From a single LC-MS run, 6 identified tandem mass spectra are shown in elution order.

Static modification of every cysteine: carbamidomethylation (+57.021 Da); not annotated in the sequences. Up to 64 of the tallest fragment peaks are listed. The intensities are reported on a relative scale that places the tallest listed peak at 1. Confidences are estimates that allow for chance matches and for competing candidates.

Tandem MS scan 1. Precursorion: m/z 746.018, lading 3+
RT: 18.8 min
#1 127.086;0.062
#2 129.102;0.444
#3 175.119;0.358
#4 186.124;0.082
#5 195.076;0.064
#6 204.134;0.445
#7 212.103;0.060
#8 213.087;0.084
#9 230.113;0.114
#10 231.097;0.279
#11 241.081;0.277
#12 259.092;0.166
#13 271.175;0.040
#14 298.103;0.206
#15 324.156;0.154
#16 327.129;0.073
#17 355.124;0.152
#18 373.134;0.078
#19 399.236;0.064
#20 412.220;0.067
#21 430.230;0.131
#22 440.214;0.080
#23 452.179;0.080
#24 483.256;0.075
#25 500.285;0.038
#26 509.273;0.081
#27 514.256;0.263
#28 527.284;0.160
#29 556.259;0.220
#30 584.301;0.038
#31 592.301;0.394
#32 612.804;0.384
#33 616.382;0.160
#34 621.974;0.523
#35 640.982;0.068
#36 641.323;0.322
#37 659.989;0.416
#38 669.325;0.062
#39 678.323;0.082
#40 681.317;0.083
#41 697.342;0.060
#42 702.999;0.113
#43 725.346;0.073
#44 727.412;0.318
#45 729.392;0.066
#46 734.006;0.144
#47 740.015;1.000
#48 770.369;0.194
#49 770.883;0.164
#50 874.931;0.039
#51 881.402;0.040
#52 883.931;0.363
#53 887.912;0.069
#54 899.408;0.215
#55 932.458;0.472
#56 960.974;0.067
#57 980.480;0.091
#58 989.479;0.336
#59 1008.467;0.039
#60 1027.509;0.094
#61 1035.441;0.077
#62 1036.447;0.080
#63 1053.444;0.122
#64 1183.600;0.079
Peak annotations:
y2: 204.134
y4: 430.230
y5: 527.284
y6: 584.301
y7: 641.323
y8: 770.369
y9: 899.408
y10: 1027.509
y10 2+: 514.256
y12: 1183.600
y12 2+: 592.301
y14 2+: 678.323
y16 2+: 770.883
y18 2+: 883.931
y19 2+: 932.458
y20 2+: 960.974
y20 3+: 640.982
y21 2+: 989.479
y21 3+: 659.989
y22 3+: 702.999
b2: 259.092
b4: 373.134
b9: 881.402
b11: 1053.444
b14 2+: 669.325
y1-H2O: 129.102
y2-H2O: 186.124
y4-H2O: 412.220
y5-H2O: 509.273
y18-H2O 2+: 874.931
y21-H2O 2+: 980.480
b2-H2O: 241.081
b3-H2O: 298.103
b4-H2O: 355.124
b5-H2O: 452.179
b11-H2O: 1035.441
a2: 231.097
parent-H2O 3+: 740.015
internal-GGP: 212.103
internal-PPE: 324.156
b11-H2O isotope: 1036.447
Ranking:
- EEGGPPEGKGDGVKEEGGPPEGK, secure

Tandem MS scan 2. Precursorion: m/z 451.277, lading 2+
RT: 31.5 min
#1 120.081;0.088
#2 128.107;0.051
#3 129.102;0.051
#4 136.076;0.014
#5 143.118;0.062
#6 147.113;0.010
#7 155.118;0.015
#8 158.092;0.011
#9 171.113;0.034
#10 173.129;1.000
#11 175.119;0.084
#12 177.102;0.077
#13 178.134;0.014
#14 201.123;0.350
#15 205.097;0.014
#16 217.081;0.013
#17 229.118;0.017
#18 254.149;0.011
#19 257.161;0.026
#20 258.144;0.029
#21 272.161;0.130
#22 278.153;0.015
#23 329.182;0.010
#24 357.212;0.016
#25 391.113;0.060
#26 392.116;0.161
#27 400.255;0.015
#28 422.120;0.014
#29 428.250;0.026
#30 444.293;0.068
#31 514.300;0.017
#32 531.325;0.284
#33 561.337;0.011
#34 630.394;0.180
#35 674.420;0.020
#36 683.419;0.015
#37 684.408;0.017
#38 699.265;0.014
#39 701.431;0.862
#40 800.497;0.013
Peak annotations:
y1: 175.119
y4: 444.293
y5: 531.325
y6: 630.394
y7: 701.431
y8: 800.497
b2: 201.123
b3: 272.161
y1-NH3: 158.092
y2-NH3: 257.161
y5-NH3: 514.300
y7-H2O: 683.419
y7-NH3: 684.408
b3-H2O: 254.149
a2: 173.129
internal-VA-CO: 143.118
internal-VA: 171.113
internal-AVS: 258.144
internal-VAVS: 357.212
Ranking:
- TVAVSGLVR, secure

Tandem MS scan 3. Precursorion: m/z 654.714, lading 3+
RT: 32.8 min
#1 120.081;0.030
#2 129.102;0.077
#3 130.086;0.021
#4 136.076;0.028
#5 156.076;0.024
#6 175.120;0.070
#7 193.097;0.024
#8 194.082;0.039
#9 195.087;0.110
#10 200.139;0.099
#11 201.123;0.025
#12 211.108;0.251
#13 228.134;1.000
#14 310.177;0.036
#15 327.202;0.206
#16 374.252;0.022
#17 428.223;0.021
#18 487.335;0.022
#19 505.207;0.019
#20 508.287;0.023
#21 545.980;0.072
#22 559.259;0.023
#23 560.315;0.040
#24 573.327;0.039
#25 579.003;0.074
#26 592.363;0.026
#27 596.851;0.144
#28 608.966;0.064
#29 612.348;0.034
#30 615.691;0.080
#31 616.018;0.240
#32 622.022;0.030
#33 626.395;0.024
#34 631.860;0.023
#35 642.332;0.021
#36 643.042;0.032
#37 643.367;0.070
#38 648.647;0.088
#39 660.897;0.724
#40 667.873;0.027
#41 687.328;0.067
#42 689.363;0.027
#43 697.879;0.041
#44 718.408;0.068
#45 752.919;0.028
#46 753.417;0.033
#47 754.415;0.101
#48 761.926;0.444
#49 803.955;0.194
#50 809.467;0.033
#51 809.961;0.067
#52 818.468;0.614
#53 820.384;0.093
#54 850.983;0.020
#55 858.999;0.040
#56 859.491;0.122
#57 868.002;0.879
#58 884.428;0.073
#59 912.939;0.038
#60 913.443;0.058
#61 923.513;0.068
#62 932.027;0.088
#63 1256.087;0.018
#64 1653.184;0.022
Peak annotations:
y3: 374.252
y4: 487.335
y10 2+: 592.363
y11 2+: 660.897
y12 2+: 718.408
y13 2+: 761.926
y14 2+: 818.468
y14 3+: 545.980
y15 2+: 868.002
y15 3+: 579.003
y16 2+: 932.027
b2: 228.134
b3: 327.202
b10 2+: 560.315
y1-H2O: 129.102
y1-NH3: 130.086
y13-H2O 2+: 752.919
y13-NH3 2+: 753.417
y14-H2O 2+: 809.467
y14-NH3 2+: 809.961
y15-H2O 2+: 858.999
y15-NH3 2+: 859.491
y16-NH3 2+: 923.513
b2-NH3: 211.108
b3-NH3: 310.177
a2: 200.139
internal-LS: 201.123
Ranking:
- VQVLSDHRLAQVELARK, secure

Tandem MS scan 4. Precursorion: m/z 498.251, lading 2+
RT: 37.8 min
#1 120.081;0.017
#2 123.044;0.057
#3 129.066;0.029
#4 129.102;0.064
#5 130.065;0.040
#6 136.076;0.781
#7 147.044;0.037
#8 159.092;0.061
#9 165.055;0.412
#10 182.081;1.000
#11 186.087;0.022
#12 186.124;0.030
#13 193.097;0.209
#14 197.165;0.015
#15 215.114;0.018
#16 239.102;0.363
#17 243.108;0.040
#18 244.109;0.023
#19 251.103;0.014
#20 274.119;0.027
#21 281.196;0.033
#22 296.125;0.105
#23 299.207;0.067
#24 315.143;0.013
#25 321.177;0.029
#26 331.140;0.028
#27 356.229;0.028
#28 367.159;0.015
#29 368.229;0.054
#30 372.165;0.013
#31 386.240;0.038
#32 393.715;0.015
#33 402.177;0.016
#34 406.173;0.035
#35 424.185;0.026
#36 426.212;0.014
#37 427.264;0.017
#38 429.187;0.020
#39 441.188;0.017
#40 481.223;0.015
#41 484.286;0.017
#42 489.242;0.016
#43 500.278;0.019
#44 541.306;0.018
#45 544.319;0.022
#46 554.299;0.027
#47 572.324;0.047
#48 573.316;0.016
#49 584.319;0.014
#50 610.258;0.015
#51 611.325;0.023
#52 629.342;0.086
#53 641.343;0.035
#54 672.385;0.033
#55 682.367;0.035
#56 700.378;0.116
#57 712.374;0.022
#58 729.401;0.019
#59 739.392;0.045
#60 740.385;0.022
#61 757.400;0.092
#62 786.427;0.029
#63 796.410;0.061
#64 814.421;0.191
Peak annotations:
y1: 182.081
y2: 239.102
y3: 296.125
y4: 367.159
y5: 424.185
y6: 610.258
b2: 186.124
b3: 299.207
b4: 386.240
b5: 572.324
b6: 629.342
b7: 700.378
b8: 757.400
b9: 814.421
b3-H2O: 281.196
b4-H2O: 368.229
b6-H2O: 611.325
b7-H2O: 682.367
b8-H2O: 739.392
b9-H2O: 796.410
a7: 672.385
a8: 729.401
a9: 786.427
parent-H2O 2+: 489.242
internal-GA: 129.066
internal-GAG: 186.087
internal-GAGG: 243.108
internal-WG: 244.109
internal-SW: 274.119
internal-WGA: 315.143
internal-SWG: 331.140
internal-WGAG: 372.165
internal-SWGA: 402.177
imm(Y): 136.076
imm(W): 159.092
Ranking:
- KGLSWGAGGY, secure

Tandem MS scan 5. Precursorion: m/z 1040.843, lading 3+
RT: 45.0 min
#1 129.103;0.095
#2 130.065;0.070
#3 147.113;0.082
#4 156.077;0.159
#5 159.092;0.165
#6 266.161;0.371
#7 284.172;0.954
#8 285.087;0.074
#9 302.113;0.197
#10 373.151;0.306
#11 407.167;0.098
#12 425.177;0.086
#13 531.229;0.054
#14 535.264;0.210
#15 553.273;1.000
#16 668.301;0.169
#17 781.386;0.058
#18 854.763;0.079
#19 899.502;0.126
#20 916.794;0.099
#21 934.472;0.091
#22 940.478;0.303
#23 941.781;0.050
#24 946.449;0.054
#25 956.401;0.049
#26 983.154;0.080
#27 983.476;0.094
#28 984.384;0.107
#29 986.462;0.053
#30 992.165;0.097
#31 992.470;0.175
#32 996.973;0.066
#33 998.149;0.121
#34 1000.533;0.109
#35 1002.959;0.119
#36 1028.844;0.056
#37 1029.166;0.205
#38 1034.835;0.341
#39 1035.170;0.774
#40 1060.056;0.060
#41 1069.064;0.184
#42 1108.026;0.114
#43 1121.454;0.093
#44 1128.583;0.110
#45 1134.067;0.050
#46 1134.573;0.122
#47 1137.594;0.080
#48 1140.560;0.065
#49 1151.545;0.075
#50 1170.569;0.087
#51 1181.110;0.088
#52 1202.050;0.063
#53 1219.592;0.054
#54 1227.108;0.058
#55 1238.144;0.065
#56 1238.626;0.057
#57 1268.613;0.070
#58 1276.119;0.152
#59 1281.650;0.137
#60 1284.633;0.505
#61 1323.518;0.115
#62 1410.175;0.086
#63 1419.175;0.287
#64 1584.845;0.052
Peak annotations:
y1: 147.113
y2: 284.172
y5: 553.273
y6: 668.301
y7: 781.386
y10: 1128.583
y16 2+: 899.502
y18 2+: 1000.533
y19 2+: 1069.064
y20 2+: 1137.594
y21 2+: 1181.110
y23 2+: 1281.650
y24 3+: 916.794
y25 3+: 940.478
b2: 302.113
b3: 373.151
b9: 1121.454
b11: 1323.518
b17 2+: 996.973
b20 2+: 1170.569
b21 2+: 1227.108
b22 2+: 1284.633
b25 2+: 1419.175
y1-H2O: 129.103
y2-H2O: 266.161
y5-H2O: 535.264
y19-H2O 2+: 1060.056
b22-NH3 2+: 1276.119
parent-H2O 3+: 1034.835
parent-NH3 3+: 1035.170
internal-GPDH: 407.167
imm(W): 159.092
Ranking:
- WDAWSNSHHSDSLLSLRPLHIDGPDHK, secure

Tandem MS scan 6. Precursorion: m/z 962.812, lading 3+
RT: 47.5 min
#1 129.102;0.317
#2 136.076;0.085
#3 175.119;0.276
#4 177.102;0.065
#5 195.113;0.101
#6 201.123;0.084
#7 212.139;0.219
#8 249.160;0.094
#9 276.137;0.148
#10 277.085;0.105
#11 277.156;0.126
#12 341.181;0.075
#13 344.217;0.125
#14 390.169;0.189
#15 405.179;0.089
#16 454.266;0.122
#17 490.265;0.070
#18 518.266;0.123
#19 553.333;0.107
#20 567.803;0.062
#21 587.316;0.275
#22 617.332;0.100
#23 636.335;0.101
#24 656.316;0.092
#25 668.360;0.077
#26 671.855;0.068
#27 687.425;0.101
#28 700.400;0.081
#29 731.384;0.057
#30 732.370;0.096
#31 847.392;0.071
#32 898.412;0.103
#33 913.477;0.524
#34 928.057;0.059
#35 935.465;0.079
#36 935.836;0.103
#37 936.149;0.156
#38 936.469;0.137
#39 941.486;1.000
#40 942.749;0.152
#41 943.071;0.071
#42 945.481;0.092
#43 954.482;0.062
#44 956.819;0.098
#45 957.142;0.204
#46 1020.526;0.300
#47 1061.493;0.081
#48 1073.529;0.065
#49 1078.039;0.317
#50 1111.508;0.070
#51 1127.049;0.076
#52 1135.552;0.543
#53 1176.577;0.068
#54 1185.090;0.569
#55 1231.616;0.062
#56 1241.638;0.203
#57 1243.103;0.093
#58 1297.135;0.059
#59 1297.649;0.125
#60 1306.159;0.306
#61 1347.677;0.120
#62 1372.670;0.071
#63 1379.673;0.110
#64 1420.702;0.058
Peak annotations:
y1: 175.119
y6: 687.425
y6 2+: 344.217
y10 2+: 567.803
y11 2+: 636.335
y12 2+: 671.855
y16 2+: 913.477
y18 2+: 1020.526
y19 2+: 1078.039
y20 2+: 1135.552
y21 2+: 1185.090
y22 2+: 1241.638
y23 2+: 1306.159
y24 2+: 1379.673
b2: 276.137
b3: 405.179
b4: 518.266
b5: 617.332
b6: 732.370
b7: 847.392
b9: 1061.493
y20-NH3 2+: 1127.049
y21-NH3 2+: 1176.577
y23-H2O 2+: 1297.135
y23-NH3 2+: 1297.649
y24-CH4SO 2+: 1347.677
b2-CH4SO: 212.139
b3-CH4SO: 341.181
b4-CH4SO: 454.266
b5-CH4SO: 553.333
b6-CH4SO: 668.360
b8-CH4SO: 898.412
parent-CH4SO 3+: 941.486
parent-H2O 3+: 956.819
parent-NH3 3+: 957.142
internal-SL: 201.123
internal-M(ox)E: 277.085
internal-M(ox)EI: 390.169
Ranking:
- KM(ox)EIVDDDVPSLWAHGFQDRVASVR, secure

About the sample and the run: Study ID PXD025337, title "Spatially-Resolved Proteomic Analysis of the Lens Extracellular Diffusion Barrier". The sample originates from Bos taurus. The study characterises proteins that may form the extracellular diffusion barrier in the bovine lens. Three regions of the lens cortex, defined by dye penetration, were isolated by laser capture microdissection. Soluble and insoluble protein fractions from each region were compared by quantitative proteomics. The protease here was trypsin. Acquired on Q Exactive Plus with HCD.